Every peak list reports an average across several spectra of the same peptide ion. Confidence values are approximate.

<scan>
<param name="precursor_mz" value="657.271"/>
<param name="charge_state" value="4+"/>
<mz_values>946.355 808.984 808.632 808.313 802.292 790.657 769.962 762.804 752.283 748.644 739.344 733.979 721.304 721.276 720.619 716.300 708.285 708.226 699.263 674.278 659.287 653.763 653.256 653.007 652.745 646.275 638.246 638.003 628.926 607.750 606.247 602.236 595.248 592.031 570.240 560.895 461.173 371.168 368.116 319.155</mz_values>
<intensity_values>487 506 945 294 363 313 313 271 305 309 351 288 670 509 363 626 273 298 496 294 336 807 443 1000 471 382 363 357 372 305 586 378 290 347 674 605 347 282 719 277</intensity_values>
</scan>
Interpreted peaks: {"parent-NH3++++": 653.007, "b3+": 368.116, "y6+": 716.300, "b14+++": 560.895, "y10++": 606.247, "y12++": 721.276, "y6-NH3+": 699.263, "y8+": 946.355, "parent-H2O++++": 652.745, "parent-NH3++++ iso1": 653.256, "y18+++": 720.619, "b19+++": 769.962, "b20+++": 808.313, "y3+": 319.155, "b12++": 708.285}
Peptide: DDHVNHSDHKDDHKDDHMEDGK 90%
Modifications: none
Molecular formula: C104H152N36O43S
Theoretical neutral mass: 2625.0535 Da
Matched intensity: 42%

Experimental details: Organism(s): Zea mays. Tandem mass spectra were obtained by CID.